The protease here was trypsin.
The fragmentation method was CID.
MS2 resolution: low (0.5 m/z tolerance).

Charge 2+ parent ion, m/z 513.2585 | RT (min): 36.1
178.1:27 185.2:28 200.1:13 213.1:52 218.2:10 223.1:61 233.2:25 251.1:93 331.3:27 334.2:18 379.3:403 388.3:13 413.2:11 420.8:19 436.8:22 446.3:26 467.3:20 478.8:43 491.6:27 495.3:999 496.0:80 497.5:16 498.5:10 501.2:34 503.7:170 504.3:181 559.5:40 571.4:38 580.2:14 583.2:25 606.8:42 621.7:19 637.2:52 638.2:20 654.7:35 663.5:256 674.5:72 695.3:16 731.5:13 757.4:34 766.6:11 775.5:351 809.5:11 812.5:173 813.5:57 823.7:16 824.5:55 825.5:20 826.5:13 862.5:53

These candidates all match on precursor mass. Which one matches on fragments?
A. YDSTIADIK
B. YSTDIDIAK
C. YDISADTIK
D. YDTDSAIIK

Choice B (YSTDIDIAK).

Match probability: 99%
Ions assigned: 218.2 = y2 +AK | 331.3 = y3 +I | 446.3 = y4 +D | 559.5 = y5 +I | 674.5 = y6 +D | 775.5 = y7 +T | 862.5 = y8 +S | 251.1 = b2 +YS | 467.3 = b4 +TD | 757.4 = y7-H2O | 379.3 = y7-H2O^2 | 233.2 = b2-H2O | 504.3 = prec-H2O^2